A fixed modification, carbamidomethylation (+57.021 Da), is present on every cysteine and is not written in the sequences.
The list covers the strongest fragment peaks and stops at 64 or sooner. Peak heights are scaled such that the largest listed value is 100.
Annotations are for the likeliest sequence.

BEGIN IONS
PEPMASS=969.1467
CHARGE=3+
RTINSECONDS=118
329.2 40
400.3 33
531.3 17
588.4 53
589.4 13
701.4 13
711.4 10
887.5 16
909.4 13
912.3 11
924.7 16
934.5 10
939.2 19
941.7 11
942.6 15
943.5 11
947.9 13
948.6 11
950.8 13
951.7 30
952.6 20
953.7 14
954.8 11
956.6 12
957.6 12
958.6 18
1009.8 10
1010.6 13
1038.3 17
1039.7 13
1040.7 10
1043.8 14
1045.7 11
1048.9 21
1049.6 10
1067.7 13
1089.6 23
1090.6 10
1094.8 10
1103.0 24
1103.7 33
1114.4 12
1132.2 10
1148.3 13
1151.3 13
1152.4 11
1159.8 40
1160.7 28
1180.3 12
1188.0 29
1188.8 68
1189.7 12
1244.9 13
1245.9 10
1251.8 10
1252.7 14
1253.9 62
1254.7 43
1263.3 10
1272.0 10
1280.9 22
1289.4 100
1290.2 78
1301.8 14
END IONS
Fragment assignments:
329.2,y3 +PGR
400.3,y4 +A
531.3,y5 +M
588.4,y6 +G
701.4,y7 +L
887.5,y9 +DA
958.6,y10 +A
1038.3,y20²⁺
1089.6,b11
1067.7,b21²⁺
1159.8,b23²⁺ +AL
1253.9,b25²⁺ +GM
1289.4,b26²⁺ +A
1244.9,b25-H2O²⁺
589.4,y6+i
1090.6,b11+i
Candidate sequences:
1. VWSAAASTGEEPYSIAITLADALGMAPGR (0.90)
Calculated mass: 2904.4328 Da | Mass error: -5.0 ppm | Explained intensity: 36% | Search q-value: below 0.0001 | Neutral mass: 2904.418 Da | Order not fixed by the main ion series: V1-G9, P12-L19, P27-R29

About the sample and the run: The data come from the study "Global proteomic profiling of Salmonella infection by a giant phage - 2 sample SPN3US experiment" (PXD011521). The proteins were cleaved with trypsin. Measurements were performed with LTQ Orbitrap Velos as the instrument. Fragment m/z values are accurate only to about 0.5.